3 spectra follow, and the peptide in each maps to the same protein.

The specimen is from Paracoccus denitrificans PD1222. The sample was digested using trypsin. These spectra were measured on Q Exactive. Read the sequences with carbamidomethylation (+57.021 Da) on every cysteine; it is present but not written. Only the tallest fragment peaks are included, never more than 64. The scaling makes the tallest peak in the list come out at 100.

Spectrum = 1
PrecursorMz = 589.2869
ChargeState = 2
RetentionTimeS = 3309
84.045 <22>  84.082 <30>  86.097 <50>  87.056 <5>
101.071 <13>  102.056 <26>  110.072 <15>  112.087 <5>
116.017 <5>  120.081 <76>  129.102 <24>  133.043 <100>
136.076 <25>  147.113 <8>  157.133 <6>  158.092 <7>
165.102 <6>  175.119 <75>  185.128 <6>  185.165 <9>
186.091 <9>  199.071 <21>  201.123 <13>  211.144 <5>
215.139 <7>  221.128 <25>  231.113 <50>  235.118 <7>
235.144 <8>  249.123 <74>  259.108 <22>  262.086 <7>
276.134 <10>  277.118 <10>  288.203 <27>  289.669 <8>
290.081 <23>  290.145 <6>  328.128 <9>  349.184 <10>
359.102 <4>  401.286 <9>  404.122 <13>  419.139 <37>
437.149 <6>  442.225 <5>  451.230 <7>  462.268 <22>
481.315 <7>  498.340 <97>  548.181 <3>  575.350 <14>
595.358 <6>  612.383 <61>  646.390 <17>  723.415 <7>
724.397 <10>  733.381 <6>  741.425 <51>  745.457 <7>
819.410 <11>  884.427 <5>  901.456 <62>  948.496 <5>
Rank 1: EFCENPLIR
Certainty: 99%
Ion assignments:
m/z 84.045: imm E-H2O
m/z 86.097: imm L/I
m/z 87.056: imm N
m/z 102.056: a1+
m/z 112.087: imm R-NH3
m/z 120.081: imm F
m/z 133.043: imm C(cam)
m/z 158.092: y1-NH3+
m/z 175.119: y1+
m/z 211.144: internal PL
m/z 249.123: a2+
m/z 259.108: b2-H2O+
m/z 262.086: internal CE-CO
m/z 277.118: b2+
m/z 288.203: y2+
m/z 290.081: internal CE
m/z 401.286: y3+
m/z 404.122: internal CEN
m/z 419.139: b3-H2O+
m/z 437.149: b3+
m/z 442.225: y7-H2O++
m/z 451.230: y7++
m/z 481.315: y4-NH3+
m/z 498.340: y4+
m/z 548.181: b4-H2O+
m/z 595.358: y5-NH3+
m/z 612.383: y5+
m/z 723.415: y6-H2O+
m/z 724.397: y6-NH3+
m/z 741.425: y6+
m/z 884.427: y7-NH3+
m/z 901.456: y7+

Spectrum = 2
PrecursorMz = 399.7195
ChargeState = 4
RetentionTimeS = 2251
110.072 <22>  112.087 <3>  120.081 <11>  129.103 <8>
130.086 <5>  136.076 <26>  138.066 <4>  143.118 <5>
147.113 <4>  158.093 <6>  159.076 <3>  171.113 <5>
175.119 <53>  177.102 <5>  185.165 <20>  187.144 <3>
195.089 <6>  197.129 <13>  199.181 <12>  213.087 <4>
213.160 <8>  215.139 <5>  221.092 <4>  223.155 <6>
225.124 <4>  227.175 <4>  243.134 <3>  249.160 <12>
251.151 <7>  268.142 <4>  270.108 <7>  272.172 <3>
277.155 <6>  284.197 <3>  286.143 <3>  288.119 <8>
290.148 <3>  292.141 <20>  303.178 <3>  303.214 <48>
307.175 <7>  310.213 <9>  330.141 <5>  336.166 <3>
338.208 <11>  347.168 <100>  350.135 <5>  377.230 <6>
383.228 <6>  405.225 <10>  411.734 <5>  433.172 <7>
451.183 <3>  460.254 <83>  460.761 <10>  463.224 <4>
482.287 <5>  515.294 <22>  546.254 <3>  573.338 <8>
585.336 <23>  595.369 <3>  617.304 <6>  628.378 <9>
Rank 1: IYGETIPGHLPDKR
Certainty: 99%
Ion assignments:
m/z 110.072: imm H
m/z 112.087: imm R-NH3
m/z 136.076: imm Y
m/z 158.093: y1-NH3+
m/z 175.119: y1+
m/z 187.144: internal TI-CO
m/z 195.089: internal GH
m/z 197.129: internal TI-H2O
m/z 213.087: internal PD
m/z 215.139: internal TI
m/z 221.092: internal YG
m/z 223.155: internal HL-CO
m/z 249.160: a2+
m/z 251.151: internal HL
m/z 270.108: internal GET-H2O
m/z 277.155: b2+
m/z 288.119: internal GET
m/z 292.141: internal PGH
m/z 303.214: y2+
m/z 307.175: y8+++
m/z 350.135: internal YGE
m/z 405.225: internal IPGH
m/z 411.734: y7++
m/z 451.183: internal YGET
m/z 463.224: b4+
m/z 515.294: y4+
m/z 546.254: b5-H2O+
m/z 617.304: internal PGHLPD
m/z 628.378: y5+

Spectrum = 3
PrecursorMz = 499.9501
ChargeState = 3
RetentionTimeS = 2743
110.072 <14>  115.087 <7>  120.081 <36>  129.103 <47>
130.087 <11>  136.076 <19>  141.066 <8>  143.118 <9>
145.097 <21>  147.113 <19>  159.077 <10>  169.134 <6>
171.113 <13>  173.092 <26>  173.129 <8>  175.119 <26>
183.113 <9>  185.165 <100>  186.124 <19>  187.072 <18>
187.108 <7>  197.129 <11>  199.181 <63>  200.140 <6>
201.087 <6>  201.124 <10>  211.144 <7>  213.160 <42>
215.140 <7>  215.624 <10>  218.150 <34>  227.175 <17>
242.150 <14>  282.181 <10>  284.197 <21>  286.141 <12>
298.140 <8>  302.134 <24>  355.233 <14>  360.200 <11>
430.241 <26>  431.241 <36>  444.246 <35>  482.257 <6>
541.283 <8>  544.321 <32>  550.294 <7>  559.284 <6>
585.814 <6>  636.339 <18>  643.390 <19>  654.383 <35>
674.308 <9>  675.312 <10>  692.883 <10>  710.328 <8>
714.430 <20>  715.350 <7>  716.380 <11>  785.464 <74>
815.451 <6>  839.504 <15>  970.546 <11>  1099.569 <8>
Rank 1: ILTAEMGKPLPEAK
Certainty: 99%
Ion assignments:
m/z 129.103: y1-H2O+
m/z 130.087: y1-NH3+
m/z 147.113: y1+
m/z 199.181: a2+
m/z 200.140: y2-H2O+
m/z 201.124: y2-NH3+
m/z 218.150: y2+
m/z 227.175: b2+
m/z 298.140: internal PEA
m/z 302.134: internal TAE
m/z 444.246: y4+
m/z 541.283: y10-H2O++
m/z 550.294: y10++
m/z 585.814: y11++
m/z 636.339: y12++
m/z 654.383: y6+
m/z 692.883: y13++
m/z 839.504: y8+
m/z 970.546: y9+
m/z 1099.569: y10+

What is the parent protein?
Succinate semialdehyde dehydrogenase (Pden_2257, A1B4A5).

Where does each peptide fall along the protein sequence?
ILTAEMGKPLPEAK (102-115), IYGETIPGHLPDKR (135-148), EFCENPLIR (229-237).

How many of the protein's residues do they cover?
The sequence coverage is 37 of 490 residues, equal to 8%.